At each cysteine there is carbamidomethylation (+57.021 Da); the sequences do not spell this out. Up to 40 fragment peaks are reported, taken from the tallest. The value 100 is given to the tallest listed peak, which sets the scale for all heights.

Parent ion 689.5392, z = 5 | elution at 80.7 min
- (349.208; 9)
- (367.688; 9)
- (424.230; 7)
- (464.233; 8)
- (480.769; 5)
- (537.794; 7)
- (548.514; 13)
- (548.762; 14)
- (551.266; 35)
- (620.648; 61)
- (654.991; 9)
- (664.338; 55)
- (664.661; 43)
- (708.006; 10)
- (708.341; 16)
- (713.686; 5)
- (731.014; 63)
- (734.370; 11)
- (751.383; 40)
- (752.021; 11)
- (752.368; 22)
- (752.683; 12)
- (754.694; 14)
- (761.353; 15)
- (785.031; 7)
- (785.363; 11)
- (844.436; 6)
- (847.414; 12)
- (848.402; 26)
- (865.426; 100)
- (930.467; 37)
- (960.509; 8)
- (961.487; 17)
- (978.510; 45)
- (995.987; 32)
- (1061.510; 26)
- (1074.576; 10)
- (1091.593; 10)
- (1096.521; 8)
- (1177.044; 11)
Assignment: [Carbamyl]-TQRPAHILNPHHLEGDMMCALLNSISDTTK (99%)
Mods: carbamylation on the N-terminus
Elemental formula: C144H235N45O47S3
Calculated monoisotopic mass: 3442.6544 Da
Mass error: +1.5 ppm
Explained intensity: 68%
Protein match: E3 SUMO-protein ligase ZNF451 (ZNF451, Q9Y4E5)
Residues: 994-1023
Observed mass: 3442.660 Da
Residues whose order the peaks leave open: T1-H6, P10-E14, G15-D16, S24-I25, T28-K30
Peak labels:
m/z 349.208: y3
m/z 464.233: y4
m/z 551.266: y5
m/z 751.383: y7
m/z 865.426: y8
m/z 978.510: y9
m/z 1091.593: y10
m/z 734.370: b6
m/z 367.688: b6^2
m/z 424.230: b7^2
m/z 480.769: b8^2
m/z 1074.576: b9
m/z 537.794: b9^2
m/z 844.436: b14^2
m/z 930.467: b16^2
m/z 620.648: b16^3
m/z 995.987: b17^2
m/z 1061.510: b18^2
m/z 708.006: b18^3
m/z 761.353: b19^3
m/z 1177.044: b20^2
m/z 785.031: b20^3
m/z 847.414: y8-18
m/z 848.402: y8-17
m/z 961.487: y9-17
m/z 708.341: b18^3+i
m/z 785.363: b20^3+i

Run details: The biological material was derived from Homo sapiens. Enzyme: trypsin. Ion dissociation was performed by HCD.